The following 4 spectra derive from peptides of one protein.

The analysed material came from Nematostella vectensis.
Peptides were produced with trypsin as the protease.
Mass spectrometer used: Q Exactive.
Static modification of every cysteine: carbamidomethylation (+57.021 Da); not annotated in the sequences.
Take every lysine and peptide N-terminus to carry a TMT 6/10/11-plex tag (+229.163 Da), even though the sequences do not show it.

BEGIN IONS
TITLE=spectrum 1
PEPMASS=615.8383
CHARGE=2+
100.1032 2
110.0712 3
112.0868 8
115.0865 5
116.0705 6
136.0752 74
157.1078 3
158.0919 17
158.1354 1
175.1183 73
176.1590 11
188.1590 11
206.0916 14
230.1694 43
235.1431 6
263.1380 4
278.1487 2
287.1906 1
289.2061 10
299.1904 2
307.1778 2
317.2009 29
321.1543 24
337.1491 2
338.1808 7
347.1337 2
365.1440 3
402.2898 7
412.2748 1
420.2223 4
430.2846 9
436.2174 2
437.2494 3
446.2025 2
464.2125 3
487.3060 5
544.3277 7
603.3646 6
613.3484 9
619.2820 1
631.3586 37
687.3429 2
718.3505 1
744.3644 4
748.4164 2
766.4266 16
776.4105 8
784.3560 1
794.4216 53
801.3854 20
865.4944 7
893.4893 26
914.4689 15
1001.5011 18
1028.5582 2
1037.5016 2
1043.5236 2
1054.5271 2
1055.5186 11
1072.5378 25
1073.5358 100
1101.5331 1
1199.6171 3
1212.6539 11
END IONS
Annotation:
112.0868  R-17 immonium
136.0752  Y immonium
157.1078  y1-18
158.0919  y1-17
175.1183  y1
230.1694  intact tag
235.1431  int YV-28
263.1380  int YV
289.2061  a1
317.2009  b1
321.1543  y2-17
338.1808  y2
365.1440  int GGSY
402.2898  a2
412.2748  b2-18
420.2223  y3-17
430.2846  b2
437.2494  y3
487.3060  b3
544.3277  b4
603.3646  a5
613.3484  b5-18
631.3586  b5
687.3429  y5
744.3644  y6
766.4266  a6
776.4105  b6-18
784.3560  y7-17
794.4216  b6
801.3854  y7
865.4944  a7
893.4893  b7
914.4689  y8
Top candidate: SIGGSYVYR (almost certain)

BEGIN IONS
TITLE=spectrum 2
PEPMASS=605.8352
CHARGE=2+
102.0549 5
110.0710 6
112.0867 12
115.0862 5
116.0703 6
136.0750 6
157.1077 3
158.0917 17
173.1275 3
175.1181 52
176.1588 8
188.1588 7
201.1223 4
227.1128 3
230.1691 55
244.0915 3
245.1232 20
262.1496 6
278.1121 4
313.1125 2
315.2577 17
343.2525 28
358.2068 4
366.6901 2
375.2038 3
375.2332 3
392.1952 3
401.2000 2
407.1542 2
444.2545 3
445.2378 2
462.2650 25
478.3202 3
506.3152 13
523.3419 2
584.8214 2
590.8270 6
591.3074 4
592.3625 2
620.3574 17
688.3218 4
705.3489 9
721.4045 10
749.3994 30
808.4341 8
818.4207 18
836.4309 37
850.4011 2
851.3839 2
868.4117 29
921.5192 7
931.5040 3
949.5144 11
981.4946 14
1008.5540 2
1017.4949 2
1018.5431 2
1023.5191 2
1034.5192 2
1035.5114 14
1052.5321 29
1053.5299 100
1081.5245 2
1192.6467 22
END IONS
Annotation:
102.0549  E immonium
112.0867  R-17 immonium
136.0750  Y immonium
157.1077  y1-18
158.0917  y1-17
173.1275  int SL-28
175.1181  y1
201.1223  int SL
230.1691  intact tag
244.0915  int NE
245.1232  y2-17
262.1496  y2
278.1121  int YN
315.2577  a1
343.2525  b1
358.2068  y3-17
375.2332  y3
407.1542  int YNE
444.2545  y4-18
445.2378  y4-17
462.2650  y4
478.3202  a2
506.3152  b2
591.3074  y5
592.3625  a3
620.3574  b3
688.3218  y6-17
705.3489  y6
721.4045  a4
749.3994  b4
808.4341  a5
818.4207  b5-18
836.4309  b5
850.4011  y7-18
851.3839  y7-17
868.4117  y7
921.5192  a6
931.5040  b6-18
949.5144  b6
1018.5431  b7-18
Top candidate: LYNESLSR (almost certain)

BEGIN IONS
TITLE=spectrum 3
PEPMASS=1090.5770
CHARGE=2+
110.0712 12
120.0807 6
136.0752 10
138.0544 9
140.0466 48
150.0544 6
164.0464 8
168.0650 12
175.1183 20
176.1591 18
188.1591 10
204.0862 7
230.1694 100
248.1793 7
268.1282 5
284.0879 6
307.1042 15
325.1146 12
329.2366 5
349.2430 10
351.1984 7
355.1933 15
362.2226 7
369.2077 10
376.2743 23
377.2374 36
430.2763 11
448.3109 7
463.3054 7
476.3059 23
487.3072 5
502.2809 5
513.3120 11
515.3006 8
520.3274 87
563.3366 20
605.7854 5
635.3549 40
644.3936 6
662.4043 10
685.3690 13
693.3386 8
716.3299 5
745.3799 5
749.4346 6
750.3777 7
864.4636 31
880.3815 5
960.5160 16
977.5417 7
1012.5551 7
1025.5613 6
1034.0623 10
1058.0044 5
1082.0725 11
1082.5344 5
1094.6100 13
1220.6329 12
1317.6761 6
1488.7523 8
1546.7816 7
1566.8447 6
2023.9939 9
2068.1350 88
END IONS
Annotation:
120.0807  F immonium
230.1694  intact tag
349.2430  a1
376.2743  y1
377.2374  b1
448.3109  a2
463.3054  y2
476.3059  b2
520.3274  y3
563.3366  b3
635.3549  y4
644.3936  b4-18
662.4043  b4
749.4346  b5
750.3777  y5
864.4636  b6
960.5160  y7
977.5417  b7
1220.6329  b9
1317.6761  b10
Top candidate: FVSVSDLNEPIDDGSK (almost certain)

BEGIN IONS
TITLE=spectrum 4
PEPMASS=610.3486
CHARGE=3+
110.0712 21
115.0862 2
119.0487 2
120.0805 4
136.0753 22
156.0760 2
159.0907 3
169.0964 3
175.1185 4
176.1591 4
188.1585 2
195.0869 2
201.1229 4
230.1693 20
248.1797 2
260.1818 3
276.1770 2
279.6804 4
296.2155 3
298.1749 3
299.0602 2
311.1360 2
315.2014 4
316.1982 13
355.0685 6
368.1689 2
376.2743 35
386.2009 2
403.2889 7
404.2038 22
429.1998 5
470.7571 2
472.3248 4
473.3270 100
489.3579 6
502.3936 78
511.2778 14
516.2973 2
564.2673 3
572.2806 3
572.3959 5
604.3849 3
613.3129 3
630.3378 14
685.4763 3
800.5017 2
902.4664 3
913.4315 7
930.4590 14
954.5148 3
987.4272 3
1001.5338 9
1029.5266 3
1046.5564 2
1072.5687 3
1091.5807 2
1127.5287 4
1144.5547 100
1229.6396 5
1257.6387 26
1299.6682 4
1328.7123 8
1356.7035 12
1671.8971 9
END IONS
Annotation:
159.0907  W immonium
230.1693  intact tag
376.2743  y1
473.3270  y2
564.2673  b7-17^2
572.3959  y3
613.3129  b3-17
630.3378  b3
685.4763  y4
800.5017  y5
902.4664  a5
913.4315  b5-17
930.4590  b5
1001.5338  a6
1029.5266  b6
1127.5287  b7-17
1144.5547  b7
1229.6396  a8
1257.6387  b8
1328.7123  a9
1356.7035  b9
Top candidate: ERDWNVDLVPK (almost certain)

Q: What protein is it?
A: Rab GDP dissociation inhibitor (NEMVEDRAFT_v1g163393, A7RW44).

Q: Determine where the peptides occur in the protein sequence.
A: ERDWNVDLVPK (72-82), SIGGSYVYR (107-115), LYNESLSR (214-221), FVSVSDLNEPIDDGSK (384-399).

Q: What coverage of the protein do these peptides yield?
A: They cover 44 of 446 residues (10%).